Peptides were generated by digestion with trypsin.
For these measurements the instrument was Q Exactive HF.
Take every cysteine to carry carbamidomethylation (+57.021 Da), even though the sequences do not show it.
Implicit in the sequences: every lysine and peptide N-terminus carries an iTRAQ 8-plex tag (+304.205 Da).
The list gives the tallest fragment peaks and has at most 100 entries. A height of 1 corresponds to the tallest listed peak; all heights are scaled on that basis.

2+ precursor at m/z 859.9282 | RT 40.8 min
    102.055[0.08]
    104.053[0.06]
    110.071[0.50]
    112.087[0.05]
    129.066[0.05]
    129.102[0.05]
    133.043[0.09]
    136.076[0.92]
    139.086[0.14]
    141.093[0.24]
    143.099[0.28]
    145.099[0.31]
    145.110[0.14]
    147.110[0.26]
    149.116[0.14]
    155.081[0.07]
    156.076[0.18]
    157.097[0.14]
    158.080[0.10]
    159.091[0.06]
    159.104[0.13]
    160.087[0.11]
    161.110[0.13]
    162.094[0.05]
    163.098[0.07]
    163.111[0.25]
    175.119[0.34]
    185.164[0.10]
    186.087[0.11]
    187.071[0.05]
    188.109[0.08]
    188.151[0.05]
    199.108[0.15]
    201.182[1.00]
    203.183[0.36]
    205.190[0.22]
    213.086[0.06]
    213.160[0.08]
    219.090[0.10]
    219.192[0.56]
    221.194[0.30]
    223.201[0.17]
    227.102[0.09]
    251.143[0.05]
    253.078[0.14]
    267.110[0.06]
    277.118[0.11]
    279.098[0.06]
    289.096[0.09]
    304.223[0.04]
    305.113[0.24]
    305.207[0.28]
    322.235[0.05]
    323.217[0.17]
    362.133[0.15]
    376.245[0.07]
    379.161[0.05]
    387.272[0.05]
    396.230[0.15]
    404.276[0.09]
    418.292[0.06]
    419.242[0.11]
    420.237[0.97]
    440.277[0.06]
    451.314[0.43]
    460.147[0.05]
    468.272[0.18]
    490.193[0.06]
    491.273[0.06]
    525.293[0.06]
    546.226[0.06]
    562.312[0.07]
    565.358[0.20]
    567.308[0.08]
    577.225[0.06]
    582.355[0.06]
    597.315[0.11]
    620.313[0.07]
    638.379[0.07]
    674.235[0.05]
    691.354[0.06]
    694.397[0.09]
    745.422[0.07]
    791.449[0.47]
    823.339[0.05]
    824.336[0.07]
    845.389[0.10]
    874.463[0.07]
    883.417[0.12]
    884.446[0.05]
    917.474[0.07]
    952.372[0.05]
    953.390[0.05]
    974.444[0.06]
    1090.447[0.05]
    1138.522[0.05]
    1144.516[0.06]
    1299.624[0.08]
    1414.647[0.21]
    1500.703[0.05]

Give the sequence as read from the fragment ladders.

Precursor m/z = 859.9282, charge = 2+, neutral mass = 1717.842 Da.

In the y series, reading runs from the C-terminus and begins at water plus a proton (19.018):
y1 451.314: +432.296 = K(+304.21)
y2 582.355: +131.041 = M
y3 745.422: +163.067 = Y
y4 874.463: +129.041 = E
y(n) 1299.624: +425.161 = an unresolved gap
Beyond the last y ion, up to the whole peptide (MH+): 419.23 = maybe D, after taking off the terminal +304.21

b series, reading in from the N-terminus, initial value a proton (1.007):
b1 420.237: +419.230 = maybe D, after taking off the terminal +304.21
b2 567.308: +147.071 = F
b4 845.389: +278.081 = possibly D + Y, or M + M(+15.99) (order not shown)
b5 974.444: +129.055 = E
Last b -> MH+ - H2O (whole peptide): 726.39 = an unresolved gap

Result: {419.230}F{278.081}EYMK, incomplete where a mass is shown.

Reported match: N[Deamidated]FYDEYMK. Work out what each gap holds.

419.230 Da is [iTRAQ8plex]-N[Deamidated], whose residues add up to 419.232.
278.081 Da is YD, whose residues add up to 278.090.
The peptide's calculated mass is 1717.848 Da.

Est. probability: 99%
Annotated peaks: 102.055 [imm E], 104.053 [imm M], 136.076 [imm Y], 420.237 [b1], 451.314 [y1], 567.308 [b2], 582.355 [y2], 745.422 [y3], 845.389 [b4], 874.463 [y4], 974.444 [b5], 1299.624 [y7]